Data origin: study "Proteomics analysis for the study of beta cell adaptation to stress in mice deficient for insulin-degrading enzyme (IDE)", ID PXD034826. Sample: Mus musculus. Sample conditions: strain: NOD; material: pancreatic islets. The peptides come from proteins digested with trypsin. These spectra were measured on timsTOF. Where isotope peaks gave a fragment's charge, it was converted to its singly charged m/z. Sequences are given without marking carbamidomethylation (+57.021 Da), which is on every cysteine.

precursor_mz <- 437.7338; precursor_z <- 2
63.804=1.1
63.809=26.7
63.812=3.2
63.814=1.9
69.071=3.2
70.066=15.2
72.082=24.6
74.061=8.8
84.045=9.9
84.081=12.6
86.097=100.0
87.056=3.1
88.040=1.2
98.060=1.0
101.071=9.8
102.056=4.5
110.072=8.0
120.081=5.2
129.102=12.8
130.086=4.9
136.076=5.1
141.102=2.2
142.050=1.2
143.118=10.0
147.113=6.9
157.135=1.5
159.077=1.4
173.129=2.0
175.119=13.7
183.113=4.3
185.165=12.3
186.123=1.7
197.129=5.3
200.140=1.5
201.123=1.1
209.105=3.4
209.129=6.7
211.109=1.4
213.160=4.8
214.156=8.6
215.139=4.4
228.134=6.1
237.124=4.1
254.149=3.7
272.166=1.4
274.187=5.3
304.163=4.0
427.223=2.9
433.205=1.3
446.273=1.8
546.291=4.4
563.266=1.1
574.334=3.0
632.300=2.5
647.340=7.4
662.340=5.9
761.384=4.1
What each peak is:
  175.119 y1 +R
  304.163 y2 +E
  433.205 y3 +E
  546.291 y4 +L
  647.340 y5 +T
  761.384 y6 +N
  228.134 b2 +IN
  211.109 b2-NH3
  200.140 a2
  74.061 Imm-T
  84.045 Imm-E-H2O
  86.097 Imm-L/I
  87.056 Imm-N
  102.056 Imm-E
Suggested sequence: INTLEER (confidence 0.45); or LNTLEER (confidence 0.45)
Mass alone cannot separate the I and L versions.
Observed mass: 873.453 Da